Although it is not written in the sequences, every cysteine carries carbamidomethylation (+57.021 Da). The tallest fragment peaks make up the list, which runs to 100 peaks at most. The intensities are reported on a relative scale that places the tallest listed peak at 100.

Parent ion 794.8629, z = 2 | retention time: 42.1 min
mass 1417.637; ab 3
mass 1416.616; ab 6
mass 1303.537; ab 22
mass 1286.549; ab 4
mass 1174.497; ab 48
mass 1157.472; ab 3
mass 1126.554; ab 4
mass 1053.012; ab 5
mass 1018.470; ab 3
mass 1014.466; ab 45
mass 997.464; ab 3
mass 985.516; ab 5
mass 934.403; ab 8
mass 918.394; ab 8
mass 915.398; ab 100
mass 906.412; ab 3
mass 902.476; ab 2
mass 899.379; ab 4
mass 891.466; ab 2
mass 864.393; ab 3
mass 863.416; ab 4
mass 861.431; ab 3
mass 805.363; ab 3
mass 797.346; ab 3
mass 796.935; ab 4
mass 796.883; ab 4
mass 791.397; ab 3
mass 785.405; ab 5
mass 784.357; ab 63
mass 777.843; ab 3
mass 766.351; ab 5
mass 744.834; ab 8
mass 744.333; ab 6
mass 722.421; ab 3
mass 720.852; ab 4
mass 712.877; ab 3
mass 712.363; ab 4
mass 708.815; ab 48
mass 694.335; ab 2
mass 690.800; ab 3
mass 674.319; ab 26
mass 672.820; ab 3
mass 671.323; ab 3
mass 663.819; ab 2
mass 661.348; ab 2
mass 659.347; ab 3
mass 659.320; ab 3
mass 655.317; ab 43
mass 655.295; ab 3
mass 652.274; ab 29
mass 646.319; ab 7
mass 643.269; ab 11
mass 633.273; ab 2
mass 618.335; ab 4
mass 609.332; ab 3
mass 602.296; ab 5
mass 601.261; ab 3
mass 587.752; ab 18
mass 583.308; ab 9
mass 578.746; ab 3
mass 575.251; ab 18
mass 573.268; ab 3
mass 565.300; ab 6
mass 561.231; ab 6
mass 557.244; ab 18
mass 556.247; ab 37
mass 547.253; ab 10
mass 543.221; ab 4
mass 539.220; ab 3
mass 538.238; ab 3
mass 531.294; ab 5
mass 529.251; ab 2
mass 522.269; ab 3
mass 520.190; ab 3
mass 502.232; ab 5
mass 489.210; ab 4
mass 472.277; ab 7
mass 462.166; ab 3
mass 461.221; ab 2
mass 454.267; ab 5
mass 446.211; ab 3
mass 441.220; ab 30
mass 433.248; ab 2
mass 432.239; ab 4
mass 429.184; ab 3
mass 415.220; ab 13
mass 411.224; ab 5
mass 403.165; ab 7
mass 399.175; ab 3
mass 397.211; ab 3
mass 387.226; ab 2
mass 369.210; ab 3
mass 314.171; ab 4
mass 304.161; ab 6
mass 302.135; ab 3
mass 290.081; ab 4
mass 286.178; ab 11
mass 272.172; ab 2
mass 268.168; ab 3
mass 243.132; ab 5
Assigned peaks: 915.398 (y7); 784.357 (y6); 1174.497 (y9); 708.815 (y11²⁺); 1014.466 (y8); 655.317 (y5); 556.247 (y4); 441.220 (y3); 652.274 (y10²⁺); 674.319 (b6); 1303.537 (y10); 557.244 (b5-H2O); 587.752 (y9²⁺); 575.251 (b5); 415.220 (b4); 286.178 (b3); 547.253 (a5); 744.834 (y12²⁺ 13C); 934.403 (b8); 646.319 (a6); 403.165 (internal-LEC); 1416.616 (y11); 304.161 (y2); 744.333 (y12²⁺); 766.351 (y6-H2O); 243.132 (internal-LE); 502.232 (internal-LECV); 290.081 (internal-EC); 314.171 (internal-ALE); 538.238 (y4-H2O); 805.363 (b7); 397.211 (b4-H2O); 578.746 (y9-H2O²⁺); 539.220 (y4-NH3); 1157.472 (y9-NH3); 268.168 (b3-H2O); 520.190 (internal-ECVM); 387.226 (a4)
Matches:
* TALECVMEVDHER, high
Molecular formula: C64H105N19O24S2
Intensity explained: 75%
Bonds covered: 11 of 12
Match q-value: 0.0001
Observed mass: 1587.711 Da
Residues the ladder does not order: E12-R13

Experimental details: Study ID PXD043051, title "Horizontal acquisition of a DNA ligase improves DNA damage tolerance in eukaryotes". Origin (species): Adineta vaga. The digest was prepared with trypsin. Spectrometer: timsTOF Pro.